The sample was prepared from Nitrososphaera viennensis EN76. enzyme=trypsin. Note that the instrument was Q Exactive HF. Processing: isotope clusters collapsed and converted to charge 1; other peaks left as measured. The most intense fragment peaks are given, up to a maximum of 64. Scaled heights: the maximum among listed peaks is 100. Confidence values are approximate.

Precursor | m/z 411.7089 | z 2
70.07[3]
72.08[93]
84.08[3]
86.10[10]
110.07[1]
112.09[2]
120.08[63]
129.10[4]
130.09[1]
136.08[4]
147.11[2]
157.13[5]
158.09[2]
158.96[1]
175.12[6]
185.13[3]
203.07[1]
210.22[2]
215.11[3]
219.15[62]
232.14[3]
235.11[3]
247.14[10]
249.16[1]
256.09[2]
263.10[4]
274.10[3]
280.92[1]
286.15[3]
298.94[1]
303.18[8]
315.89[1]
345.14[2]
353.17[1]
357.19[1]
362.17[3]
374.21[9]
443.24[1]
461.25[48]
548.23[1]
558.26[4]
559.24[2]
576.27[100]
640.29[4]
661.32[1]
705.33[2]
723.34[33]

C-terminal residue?
Arginine (R).

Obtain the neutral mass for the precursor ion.
Result 821.403 Da; calc: (m/z − 1.00728) × 2.

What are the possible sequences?
- VFDSAAGR (confidence 0.99)

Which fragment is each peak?
y1 175.12, y2 232.14, y3 303.18, y4 374.21, y5 461.25, y6 576.27, y7 723.34, b2 247.14, b3 362.17, y1-NH3 158.09, y2-NH3 215.11, y3-NH3 286.15, y4-NH3 357.19, y5-H2O 443.24, y6-H2O 558.26, y6-NH3 559.24, y7-H2O 705.33, y7-H2O^2+ 353.17, a2 219.15, DS internal 203.07, FD-CO internal 235.11, DSA-H2O internal 256.09, FD internal 263.10, DSA internal 274.10, DSAA internal 345.14, V immonium 72.08, R-NH3 immonium 112.09, F immonium 120.08

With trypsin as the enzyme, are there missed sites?
No.